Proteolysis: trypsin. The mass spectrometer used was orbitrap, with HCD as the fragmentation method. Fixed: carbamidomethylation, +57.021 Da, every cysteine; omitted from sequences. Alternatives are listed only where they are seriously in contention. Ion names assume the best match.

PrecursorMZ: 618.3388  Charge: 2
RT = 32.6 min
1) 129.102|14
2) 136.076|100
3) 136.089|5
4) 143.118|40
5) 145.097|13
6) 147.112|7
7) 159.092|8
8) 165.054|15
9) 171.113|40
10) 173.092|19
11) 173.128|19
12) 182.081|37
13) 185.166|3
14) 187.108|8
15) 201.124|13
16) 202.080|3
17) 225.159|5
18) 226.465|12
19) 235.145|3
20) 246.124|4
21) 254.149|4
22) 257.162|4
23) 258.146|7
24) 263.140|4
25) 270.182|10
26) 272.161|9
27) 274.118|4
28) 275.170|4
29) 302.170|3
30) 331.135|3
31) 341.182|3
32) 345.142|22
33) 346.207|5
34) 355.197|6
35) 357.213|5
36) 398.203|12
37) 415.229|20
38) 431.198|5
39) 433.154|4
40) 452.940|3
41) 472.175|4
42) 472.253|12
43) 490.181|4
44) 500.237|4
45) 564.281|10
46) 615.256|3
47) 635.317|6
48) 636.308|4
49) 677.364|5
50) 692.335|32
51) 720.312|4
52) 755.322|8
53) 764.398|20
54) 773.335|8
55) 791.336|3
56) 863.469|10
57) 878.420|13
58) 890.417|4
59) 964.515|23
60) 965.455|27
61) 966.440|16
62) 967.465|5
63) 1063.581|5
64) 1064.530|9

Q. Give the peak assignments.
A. 129.102 [y1-H2O+]; 145.097 [a2+]; 147.112 [y1+]; 173.092 [b2+]; 201.124 [y2-NH3+]; 254.149 [b3-H2O+]; 272.161 [b3+]; 355.197 [b4-H2O+]; 564.281 [y6+]; 677.364 [y7+]; 764.398 [y8+]; 863.469 [y9+]; 964.515 [y10+]; 1063.581 [y11+]

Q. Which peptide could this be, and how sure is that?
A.
1. TAVTVSLGSAMAK: high, 99%

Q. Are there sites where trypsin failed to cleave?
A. No missed cleavages.

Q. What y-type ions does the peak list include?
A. y1, y6, y7, y8, y9, y10 and y11.